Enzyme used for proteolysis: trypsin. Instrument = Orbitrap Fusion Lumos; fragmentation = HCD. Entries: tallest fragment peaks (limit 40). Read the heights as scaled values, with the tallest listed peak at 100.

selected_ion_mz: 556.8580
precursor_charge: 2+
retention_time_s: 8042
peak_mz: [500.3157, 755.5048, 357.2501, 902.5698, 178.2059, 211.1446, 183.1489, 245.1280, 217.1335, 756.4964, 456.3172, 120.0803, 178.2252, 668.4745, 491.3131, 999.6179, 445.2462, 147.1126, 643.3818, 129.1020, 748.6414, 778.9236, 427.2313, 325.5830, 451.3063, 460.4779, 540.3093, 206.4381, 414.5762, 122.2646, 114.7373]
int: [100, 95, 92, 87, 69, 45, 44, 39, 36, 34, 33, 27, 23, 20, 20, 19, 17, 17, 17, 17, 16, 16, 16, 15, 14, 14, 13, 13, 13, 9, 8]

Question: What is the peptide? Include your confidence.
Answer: {"LPFSIVVPLK": "99%"}

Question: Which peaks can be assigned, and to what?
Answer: 120.0803 -> immonium F | 129.1020 -> y1-H2O | 147.1126 -> y1 | 183.1489 -> a2 | 211.1446 -> b2 | 217.1335 -> internal-PF-CO | 245.1280 -> internal-PF | 357.2501 -> y3 | 427.2313 -> b4-H2O | 445.2462 -> b4 | 456.3172 -> y4 | 491.3131 -> y9-H2O++ | 500.3157 -> y9++ | 643.3818 -> internal-PFSIVV | 668.4745 -> y6 | 755.5048 -> y7 | 902.5698 -> y8 | 999.6179 -> y9

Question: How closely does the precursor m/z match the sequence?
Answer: Computed m/z 556.8575, giving +0.8 ppm error.

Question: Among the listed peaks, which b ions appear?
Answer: b2 and b4.

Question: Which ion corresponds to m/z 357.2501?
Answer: You are looking at y3 at m/z 357.2501, which corresponds to the last 3 residues (PLK), charge 1+.

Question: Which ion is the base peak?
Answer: The signal at m/z 500.3157 is annotated y9++: the last 9 residues (PFSIVVPLK), charge 2+.